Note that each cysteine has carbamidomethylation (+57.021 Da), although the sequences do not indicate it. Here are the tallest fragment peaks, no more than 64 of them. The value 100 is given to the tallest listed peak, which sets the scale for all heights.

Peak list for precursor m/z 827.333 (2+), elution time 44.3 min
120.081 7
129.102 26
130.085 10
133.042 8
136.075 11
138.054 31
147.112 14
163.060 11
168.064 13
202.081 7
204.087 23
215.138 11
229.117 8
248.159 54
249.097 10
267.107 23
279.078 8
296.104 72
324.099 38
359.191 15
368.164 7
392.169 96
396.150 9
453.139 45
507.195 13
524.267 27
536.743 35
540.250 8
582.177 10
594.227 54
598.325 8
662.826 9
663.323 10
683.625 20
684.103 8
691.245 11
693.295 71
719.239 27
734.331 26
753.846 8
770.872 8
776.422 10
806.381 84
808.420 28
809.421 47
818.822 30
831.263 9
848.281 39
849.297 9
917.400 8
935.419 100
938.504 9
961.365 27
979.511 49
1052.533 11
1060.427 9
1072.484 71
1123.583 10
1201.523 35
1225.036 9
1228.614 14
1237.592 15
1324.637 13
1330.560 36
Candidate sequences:
#1 CYEEHEIVSDCGR - high, 99%
Modified residues: only the fixed ones | Molecular formula: C66H100N20O26S2 | Monoisotopic mass: 1652.6559 Da | Intensity explained: 62% | Protein: COX assembly mitochondrial protein (MEDL_696, A0A8S3PNI6) | Protein positions: 66-78 | Taxon: Mytilus edulis | Order not shown by the fragments: C1-Y2, C11-R13
Marked peaks:
133.042 → a1
136.075 → immonium Y
249.097 → int(EH-H2O)
267.107 → int(EH)
296.104 → a2
324.099 → b2
392.169 → y3
396.150 → int(EEH)
453.139 → b3
507.195 → y4
536.743 → y9^2
582.177 → b4
594.227 → y5
691.245 → a5
693.295 → y6
719.239 → b5
806.381 → y7
818.822 → precursor-NH3^2
848.281 → b6
917.400 → y8-H2O
935.419 → y8
961.365 → b7
1060.427 → b8
1072.484 → y9
1201.523 → y10
1330.560 → y11

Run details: Source organism: Mytilus edulis. Experimental condition: material: digestive gland mitochondria; extract: phosphoprotein enrichment; treatment: hypoxia-reoxygenation (10 min anoxia, 15 min reoxygenation). Proteolytic enzyme: trypsin. MS used: Q Exactive.